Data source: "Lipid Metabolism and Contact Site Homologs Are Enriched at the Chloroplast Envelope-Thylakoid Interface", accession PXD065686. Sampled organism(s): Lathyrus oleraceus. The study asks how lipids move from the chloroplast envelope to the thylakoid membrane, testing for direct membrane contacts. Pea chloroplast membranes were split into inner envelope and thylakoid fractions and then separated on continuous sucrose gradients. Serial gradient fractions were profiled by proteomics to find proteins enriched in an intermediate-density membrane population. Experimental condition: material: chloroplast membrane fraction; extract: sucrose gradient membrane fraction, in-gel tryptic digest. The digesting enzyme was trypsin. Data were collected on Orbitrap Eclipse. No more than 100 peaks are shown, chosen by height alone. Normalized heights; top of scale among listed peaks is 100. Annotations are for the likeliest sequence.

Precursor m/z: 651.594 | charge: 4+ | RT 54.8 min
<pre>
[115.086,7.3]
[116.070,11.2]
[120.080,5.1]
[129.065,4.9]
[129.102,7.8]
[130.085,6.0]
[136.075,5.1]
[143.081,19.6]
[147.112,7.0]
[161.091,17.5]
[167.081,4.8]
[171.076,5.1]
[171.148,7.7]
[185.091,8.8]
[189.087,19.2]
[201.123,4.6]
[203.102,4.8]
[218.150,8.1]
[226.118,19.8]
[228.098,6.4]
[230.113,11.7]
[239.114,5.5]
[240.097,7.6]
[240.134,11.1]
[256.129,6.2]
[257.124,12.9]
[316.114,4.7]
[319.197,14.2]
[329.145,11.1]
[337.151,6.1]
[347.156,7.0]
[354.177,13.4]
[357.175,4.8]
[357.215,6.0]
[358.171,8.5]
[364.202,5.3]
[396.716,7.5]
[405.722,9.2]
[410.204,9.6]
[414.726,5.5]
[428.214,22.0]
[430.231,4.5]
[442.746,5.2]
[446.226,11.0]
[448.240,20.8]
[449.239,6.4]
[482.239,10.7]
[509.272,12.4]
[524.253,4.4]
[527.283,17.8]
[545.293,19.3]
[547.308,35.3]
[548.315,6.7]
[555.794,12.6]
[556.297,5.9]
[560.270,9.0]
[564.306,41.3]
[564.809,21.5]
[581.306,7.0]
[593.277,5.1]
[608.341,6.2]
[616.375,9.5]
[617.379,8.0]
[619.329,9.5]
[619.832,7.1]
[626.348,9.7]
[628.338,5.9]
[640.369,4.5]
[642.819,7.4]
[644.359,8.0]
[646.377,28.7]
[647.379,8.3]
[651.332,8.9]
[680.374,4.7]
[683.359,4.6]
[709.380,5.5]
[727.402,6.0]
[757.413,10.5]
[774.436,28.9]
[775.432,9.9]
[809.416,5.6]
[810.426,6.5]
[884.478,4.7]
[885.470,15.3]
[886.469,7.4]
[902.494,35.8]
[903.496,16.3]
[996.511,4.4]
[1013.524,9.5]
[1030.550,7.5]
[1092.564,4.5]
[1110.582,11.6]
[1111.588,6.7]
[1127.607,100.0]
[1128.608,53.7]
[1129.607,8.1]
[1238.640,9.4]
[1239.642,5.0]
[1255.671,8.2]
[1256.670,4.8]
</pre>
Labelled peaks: 147.112 (y1), 218.150 (y2), 319.197 (y3), 448.240 (y4), 547.308 (y5), 646.377 (y6), 774.436 (y7), 902.494 (y8), 1030.550 (y9), 1127.607 (y10), 564.306 (y10++), 1255.671 (y11), 628.338 (y11++), 189.087 (b2), 347.156 (b4), 446.226 (b5), 545.293 (b6), 644.359 (b7), 129.102 (y1-H2O), 130.085 (y1-NH3), 201.123 (y2-NH3), 430.231 (y4-H2O), 757.413 (y7-NH3), 884.478 (y8-H2O), 885.470 (y8-NH3), 442.746 (y8-H2O++), 1013.524 (y9-NH3), 1110.582 (y10-NH3), 555.794 (y10-NH3++), 1238.640 (y11-NH3), 619.329 (y11-H2O++), 683.359 (y12-H2O++), 171.076 (b2-H2O), 228.098 (b3-H2O), 329.145 (b4-H2O), 428.214 (b5-H2O), 527.283 (b6-H2O), 626.348 (b7-H2O), 727.402 (b8-H2O), 161.091 (a2), 185.091 (TT-H2O internal), 203.102 (TT internal), 226.118 (QP internal), 230.113 (TQ internal), 257.124 (QQ internal), 354.177 (QQP internal), 357.215 (GTVV internal), 358.171 (TQQ internal), 482.239 (QQPQ internal), 581.306 (PQQQV internal), 680.374 (PQQQVV internal), 548.315 (y5 isotope), 556.297 (y10-NH3++ isotope), 564.809 (y10++ isotope), 619.832 (y11-H2O++ isotope), 647.379 (y6 isotope), 775.432 (y7 isotope), 886.469 (y8-NH3 isotope), 903.496 (y8 isotope), 1111.588 (y10-NH3 isotope), 1128.608 (y10 isotope), 1129.607 (y10 2nd isotope), 1239.642 (y11-NH3 isotope), 1256.670 (y11 isotope)
Rank 1: STGTVVVTTATTTQQPQQQVVETAK - 0.99
Mods: none | Formula: C109H187N31O42 | Calculated mass: 2602.3450 Da | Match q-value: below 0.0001 | From protein: Uncharacterized protein (KIW84_064789, A0A9D4WFA7) | Residues: 31-55 | Taxon: Pisum sativum | Precursor neutral mass: 2602.347 Da